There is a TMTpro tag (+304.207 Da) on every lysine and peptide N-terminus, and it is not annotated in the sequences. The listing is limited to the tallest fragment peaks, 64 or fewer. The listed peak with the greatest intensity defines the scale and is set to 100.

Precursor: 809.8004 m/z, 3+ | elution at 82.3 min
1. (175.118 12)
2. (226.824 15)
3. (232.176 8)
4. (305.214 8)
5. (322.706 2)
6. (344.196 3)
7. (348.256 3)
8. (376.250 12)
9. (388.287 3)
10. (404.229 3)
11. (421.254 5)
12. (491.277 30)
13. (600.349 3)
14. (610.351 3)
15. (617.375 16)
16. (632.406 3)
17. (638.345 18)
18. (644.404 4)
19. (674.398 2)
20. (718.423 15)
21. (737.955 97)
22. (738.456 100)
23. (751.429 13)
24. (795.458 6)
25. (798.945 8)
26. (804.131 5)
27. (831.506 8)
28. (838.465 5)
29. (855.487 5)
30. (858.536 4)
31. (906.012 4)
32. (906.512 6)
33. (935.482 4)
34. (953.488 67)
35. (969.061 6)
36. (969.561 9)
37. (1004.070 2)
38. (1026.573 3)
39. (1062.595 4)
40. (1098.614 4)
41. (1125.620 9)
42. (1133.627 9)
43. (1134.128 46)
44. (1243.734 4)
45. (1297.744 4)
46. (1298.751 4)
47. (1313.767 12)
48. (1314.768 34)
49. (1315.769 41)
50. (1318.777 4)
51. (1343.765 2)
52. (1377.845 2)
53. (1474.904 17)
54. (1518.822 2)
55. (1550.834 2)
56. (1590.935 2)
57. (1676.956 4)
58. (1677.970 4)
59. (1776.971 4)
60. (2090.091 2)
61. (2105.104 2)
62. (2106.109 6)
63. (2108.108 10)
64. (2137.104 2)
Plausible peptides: {"ADFLSDPNKITPVFVR": 0.99}
Calculated mass: 2426.3819 Da | Matched intensity: 67% | Bonds covered: 13 of 15 | Order not fixed by the main ion series: P12-V13, F14-V15
Matched peaks:
ion	m/z
y1	175.12
tag ion	305.21
internal PVF	344.20
a1	348.26
b1	376.25
y3-NH3	404.23
y3	421.25
b2	491.28
y5-NH3	600.35
a3	610.35
y5	617.38
y8++	632.41
b3	638.35
internal PNK	644.40
y6	718.42
y10++	737.96
y10++ isotope	738.46
b4	751.43
b9++	798.95
p-NH3+++	804.13
y7	831.51
b5	838.47
b10++	855.49
internal PNKIT	858.54
b11++	906.01
b11++ isotope	906.51
b6-H2O	935.48
b6	953.49
y14++	969.06
y14++ isotope	969.56
b13++	1004.07
y15++	1026.57
y9	1377.85
y10	1474.90
y12	1676.96
y12 isotope	1677.97

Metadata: Protein cleavage by trypsin. Spectra from Orbitrap Fusion Lumos.